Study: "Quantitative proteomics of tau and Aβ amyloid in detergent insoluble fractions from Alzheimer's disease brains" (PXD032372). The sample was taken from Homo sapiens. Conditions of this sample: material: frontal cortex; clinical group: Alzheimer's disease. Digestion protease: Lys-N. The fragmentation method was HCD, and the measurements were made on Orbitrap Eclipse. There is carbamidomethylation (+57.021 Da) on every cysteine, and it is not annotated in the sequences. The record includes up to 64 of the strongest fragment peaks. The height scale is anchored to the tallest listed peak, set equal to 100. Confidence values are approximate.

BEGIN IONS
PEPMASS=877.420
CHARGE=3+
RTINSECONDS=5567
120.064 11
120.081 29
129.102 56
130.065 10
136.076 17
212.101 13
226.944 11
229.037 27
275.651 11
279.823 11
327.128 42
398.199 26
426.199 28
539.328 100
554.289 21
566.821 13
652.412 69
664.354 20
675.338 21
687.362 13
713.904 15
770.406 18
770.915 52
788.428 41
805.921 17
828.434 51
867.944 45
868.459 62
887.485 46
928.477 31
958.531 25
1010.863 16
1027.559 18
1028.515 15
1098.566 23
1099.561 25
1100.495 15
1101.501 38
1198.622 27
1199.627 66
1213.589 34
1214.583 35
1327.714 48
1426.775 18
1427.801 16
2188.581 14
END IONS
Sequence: KTSNPFLVAAQDSETDYVTTDNLT
Confidence: weak
Measured neutral mass: 2629.238 Da
Peak labels:
887.485 b8
788.428 b7
120.081 imm. F
958.531 b9
675.338 b6
770.406 b7-H2O
136.076 imm. Y
120.064 y1